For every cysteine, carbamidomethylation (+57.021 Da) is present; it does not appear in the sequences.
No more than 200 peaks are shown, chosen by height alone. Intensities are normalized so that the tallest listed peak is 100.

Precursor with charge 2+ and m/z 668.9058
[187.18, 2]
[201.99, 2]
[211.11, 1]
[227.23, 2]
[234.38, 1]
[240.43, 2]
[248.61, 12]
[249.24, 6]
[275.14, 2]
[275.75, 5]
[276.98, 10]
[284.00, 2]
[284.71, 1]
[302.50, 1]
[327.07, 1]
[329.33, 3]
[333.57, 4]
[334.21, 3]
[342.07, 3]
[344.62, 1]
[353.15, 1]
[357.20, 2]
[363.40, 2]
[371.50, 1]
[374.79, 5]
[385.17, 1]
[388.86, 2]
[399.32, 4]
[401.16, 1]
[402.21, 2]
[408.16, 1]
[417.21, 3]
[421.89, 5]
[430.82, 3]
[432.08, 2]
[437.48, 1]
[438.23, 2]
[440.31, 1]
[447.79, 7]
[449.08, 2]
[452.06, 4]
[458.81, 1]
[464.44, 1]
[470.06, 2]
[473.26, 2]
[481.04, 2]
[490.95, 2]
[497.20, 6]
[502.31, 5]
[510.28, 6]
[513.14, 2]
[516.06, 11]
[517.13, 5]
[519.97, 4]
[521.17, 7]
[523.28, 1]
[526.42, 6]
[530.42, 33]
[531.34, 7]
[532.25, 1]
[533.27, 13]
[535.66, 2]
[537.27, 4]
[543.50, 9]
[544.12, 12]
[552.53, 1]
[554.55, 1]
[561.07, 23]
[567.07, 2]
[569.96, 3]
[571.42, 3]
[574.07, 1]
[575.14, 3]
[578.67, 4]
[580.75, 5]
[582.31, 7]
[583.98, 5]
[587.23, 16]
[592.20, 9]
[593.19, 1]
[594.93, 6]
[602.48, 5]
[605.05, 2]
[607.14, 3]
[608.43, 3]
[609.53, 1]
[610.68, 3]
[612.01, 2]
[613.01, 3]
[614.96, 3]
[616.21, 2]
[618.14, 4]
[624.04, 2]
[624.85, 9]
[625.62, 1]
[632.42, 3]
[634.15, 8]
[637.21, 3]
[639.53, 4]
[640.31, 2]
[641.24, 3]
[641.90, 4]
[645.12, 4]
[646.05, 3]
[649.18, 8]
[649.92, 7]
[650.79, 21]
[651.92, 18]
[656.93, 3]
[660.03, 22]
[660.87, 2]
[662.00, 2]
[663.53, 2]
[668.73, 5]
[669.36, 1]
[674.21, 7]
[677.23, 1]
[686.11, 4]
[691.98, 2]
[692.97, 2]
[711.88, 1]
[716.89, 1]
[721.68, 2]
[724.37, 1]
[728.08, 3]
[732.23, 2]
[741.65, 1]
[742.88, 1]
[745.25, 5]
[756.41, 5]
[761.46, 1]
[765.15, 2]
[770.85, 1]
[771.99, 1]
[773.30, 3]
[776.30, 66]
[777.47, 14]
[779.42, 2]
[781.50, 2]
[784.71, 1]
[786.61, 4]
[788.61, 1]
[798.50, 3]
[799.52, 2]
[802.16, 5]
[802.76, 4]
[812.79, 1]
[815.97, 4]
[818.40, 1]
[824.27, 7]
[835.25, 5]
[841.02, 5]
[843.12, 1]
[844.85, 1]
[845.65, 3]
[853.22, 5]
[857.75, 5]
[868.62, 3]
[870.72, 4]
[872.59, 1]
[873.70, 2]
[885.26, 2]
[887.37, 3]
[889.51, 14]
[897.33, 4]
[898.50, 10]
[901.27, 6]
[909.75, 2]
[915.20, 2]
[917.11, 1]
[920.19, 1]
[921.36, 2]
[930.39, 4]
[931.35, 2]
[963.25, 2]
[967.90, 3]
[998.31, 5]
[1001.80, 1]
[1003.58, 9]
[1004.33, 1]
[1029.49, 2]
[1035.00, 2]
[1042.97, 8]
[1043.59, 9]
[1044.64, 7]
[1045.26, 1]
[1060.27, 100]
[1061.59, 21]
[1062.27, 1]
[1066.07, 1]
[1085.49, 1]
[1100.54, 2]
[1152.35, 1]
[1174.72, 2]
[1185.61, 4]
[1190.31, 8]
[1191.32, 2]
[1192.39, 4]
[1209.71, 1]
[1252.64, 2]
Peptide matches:
  YLGNIIAAVFKK (0.99)
Modifications: none | Elemental formula: C65H105N15O15 | Mass error: +4.2 ppm | Matched intensity: 40% | Bond coverage: 8 of 11 | Species: Trichococcus patagoniensis | Order taken from the database: V9-K12
Matched peaks: 521.17: y4 | 592.20: y5 | 776.30: y7 | 889.51: y8 | 1003.58: y9 | 1060.27: y10 | 530.42: y10²⁺ | 587.23: y11²⁺ | 276.98: b2 | 561.07: b5 | 674.21: b6 | 745.25: b7 | 1043.59: y10-NH3 | 544.12: b5-NH3 | 897.33: b9-H2O | 898.50: b9-NH3 | 533.27: a5 | 660.03: precursor-H2O²⁺ | 593.19: y5 iso1 | 777.47: y7 iso1 | 1044.64: y10-NH3 iso1

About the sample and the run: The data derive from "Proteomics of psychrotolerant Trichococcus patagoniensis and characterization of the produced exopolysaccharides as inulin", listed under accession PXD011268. The sample originates from Trichococcus patagoniensis. Conditions of this sample: strain: DSM 18806T; material: cells; treatment: growth at 30 °C; extract: French press lysate, in-gel tryptic digest; fraction: gel slice a. The peptides result from digestion with trypsin. Instrument and fragmentation method: LTQ Orbitrap, CID. Fragments were measured at unit resolution, so match them within 0.5 m/z.